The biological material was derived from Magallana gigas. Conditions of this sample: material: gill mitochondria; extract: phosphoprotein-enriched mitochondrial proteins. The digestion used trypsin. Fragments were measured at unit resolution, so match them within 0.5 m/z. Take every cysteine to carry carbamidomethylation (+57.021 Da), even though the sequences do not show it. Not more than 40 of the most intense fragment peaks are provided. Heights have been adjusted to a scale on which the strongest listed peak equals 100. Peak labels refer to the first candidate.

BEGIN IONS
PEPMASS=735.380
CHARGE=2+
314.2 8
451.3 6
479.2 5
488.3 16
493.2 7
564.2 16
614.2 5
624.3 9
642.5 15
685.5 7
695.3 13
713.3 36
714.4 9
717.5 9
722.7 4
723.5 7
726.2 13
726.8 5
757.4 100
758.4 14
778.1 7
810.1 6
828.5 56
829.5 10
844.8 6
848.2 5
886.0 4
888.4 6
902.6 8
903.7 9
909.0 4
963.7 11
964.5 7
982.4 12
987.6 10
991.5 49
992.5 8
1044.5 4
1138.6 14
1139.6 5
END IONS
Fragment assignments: 488.3 y4, 757.4 y7, 828.5 y8, 991.5 y9, 1138.6 y10, 479.2 b4, 713.3 b6, 982.4 b9, 314.2 b3-H2O, 624.3 b5-H2O, 695.3 b6-H2O, 451.3 a4, 642.5 b5 or y6-H2O, 726.2 precursor-H2O++, 714.4 b6 13C, 758.4 y7 13C, 829.5 y8 13C, 992.5 y9 13C, 1139.6 y10 13C
Candidates:
  MSLFYAPATPMLK: 99%
Monoisotopic mass: 1468.7458 Da
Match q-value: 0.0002
Observed mass: 1468.745 Da
Order not fixed by the main ion series: M1-L3, P7-T9, P10-K13